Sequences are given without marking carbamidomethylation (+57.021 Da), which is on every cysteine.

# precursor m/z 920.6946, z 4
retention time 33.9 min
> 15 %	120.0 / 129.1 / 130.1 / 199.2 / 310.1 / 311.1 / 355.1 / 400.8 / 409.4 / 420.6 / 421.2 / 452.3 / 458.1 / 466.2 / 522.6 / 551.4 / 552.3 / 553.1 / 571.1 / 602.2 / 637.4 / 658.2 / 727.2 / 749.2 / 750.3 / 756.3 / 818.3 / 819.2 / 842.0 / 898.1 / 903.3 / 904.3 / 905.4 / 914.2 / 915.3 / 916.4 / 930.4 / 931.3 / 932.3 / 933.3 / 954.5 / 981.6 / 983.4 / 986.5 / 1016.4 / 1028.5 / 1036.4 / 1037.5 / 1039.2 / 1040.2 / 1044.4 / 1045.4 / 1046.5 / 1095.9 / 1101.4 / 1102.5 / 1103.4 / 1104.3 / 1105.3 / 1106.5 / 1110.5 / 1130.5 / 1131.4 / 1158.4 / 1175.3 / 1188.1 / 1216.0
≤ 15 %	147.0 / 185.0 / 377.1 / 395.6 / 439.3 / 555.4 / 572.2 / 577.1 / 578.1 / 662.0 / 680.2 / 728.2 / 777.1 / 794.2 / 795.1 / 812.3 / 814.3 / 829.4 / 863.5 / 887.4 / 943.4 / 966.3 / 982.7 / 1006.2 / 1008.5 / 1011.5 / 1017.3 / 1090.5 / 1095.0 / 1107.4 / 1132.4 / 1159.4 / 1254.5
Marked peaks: y1 at 147.0, y2 at 310.1, y4 at 602.2, y5 at 749.2, y8 at 1006.2, y9 at 1103.4, y9++ at 552.3, y18++ at 1037.5, y19++ at 1095.0, y20++ at 1130.5, y21++ at 1188.1, b4 at 458.1, b5 at 571.1, b6 at 658.2, b7 at 818.3, b8 at 931.3, b8++ at 466.2, b9 at 1044.4, b9++ at 522.6, b10 at 1101.4, b10++ at 551.4, b11 at 1158.4, b20++ at 1036.4, a9 at 1016.4, imm F at 120.0, b5 isotope at 572.2, b7 isotope at 819.2, b8 isotope at 932.3, b9 isotope at 1045.4, b10 isotope at 1102.5, y9 isotope at 1104.3, b11 isotope at 1159.4
Best candidate: RPFGISCLIGGFDADGSAHLFQTEPSGIFYEYK
Reliability: very high
Not ruled out: none close
Formula: C169H243N41O50S
Calculated monoisotopic mass: 3678.7453 Da
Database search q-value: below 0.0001
Source protein: Proteasome subunit alpha type-7-1 (Prosalpha4, P22769)
Species: Drosophila melanogaster
Precursor neutral mass: 3678.749 Da
Order not fixed by the main ion series: R1-G4, G16-L20, F21-E24, S26-I28, Y30-E31

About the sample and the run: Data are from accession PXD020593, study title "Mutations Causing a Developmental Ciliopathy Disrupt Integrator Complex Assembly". Organisms in this study: Drosophila melanogaster and Homo sapiens. Experimental condition: strain: S2. Digestion: trypsin. Data acquired on Orbitrap Fusion. MS2 resolution: low (0.5 m/z tolerance).